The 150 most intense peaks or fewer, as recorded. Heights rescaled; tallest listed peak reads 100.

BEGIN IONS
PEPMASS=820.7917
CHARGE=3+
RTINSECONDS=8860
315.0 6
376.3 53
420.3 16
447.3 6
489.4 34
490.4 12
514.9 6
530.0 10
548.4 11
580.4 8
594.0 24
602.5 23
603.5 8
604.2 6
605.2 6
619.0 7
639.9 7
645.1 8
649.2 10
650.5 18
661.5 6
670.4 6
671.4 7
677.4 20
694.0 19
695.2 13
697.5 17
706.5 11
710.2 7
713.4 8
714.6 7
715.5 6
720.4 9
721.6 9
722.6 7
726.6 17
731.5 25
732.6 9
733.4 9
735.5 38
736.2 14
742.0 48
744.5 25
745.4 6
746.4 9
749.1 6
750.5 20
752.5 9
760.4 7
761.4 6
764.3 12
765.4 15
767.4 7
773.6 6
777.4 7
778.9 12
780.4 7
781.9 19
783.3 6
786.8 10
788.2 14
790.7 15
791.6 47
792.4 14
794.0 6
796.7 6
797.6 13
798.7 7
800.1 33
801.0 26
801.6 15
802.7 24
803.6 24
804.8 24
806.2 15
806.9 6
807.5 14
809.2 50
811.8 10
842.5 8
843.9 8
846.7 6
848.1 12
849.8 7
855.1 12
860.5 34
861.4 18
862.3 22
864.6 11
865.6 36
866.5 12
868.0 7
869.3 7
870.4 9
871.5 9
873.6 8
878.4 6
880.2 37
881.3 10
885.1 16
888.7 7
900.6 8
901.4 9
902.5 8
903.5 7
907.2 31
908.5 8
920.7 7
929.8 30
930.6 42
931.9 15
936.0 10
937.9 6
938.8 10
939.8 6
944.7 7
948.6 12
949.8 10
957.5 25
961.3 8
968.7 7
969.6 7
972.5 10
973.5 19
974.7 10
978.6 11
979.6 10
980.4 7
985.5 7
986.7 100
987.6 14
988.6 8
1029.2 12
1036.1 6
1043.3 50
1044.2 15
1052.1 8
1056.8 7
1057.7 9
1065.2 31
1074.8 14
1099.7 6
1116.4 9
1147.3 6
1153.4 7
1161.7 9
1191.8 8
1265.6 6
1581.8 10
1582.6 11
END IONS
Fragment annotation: y1 at 376.3; y2 at 489.4; y2 13C at 490.4; b8(2+) at 594.0; y3 at 602.5; y3 13C at 603.5; b9(2+) at 650.5; b10(2+) at 694.0; y4-H2O at 713.4; y4 at 731.5; y4 13C at 732.6; b11-H2O(2+) at 735.5; b11(2+) at 744.5; y5-H2O at 842.5; y5 at 860.5; y5 13C at 861.4; b13(2+) at 865.6; y13(2+) at 880.2; b14(2+) at 929.8; y6 or y15(2+) at 973.5; b15(2+) at 986.7; b16(2+) at 1043.3; y7-H2O at 1056.8; y7 at 1074.8; y8 at 1161.7
Hits:
1. (+229.16)-ERGEEQVELSTIEELIK(+229.16) [0.99]
Modifications: a TMT 6/10/11-plex tag on the N-terminus and a TMT 6/10/11-plex tag on K17
Chemical formula: C101[13C]8H184N24[15N]2O37
Theoretical neutral mass: 2459.3525 Da
Precursor mass error: +0.3 ppm
Matched intensity: 31%
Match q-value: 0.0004
Protein: Phospholipid transfer protein C2CD2L (C2CD2L, O14523)
Position in protein: 227-243
Protein's organism: Homo sapiens
Neutral mass: 2459.353 Da

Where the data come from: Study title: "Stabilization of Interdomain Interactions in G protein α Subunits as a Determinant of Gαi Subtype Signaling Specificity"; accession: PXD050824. The origin of the sample is Homo sapiens. Digestion enzyme: trypsin. How were the spectra acquired? On Orbitrap Fusion, using CID. Fragment tolerance: 0.5 m/z.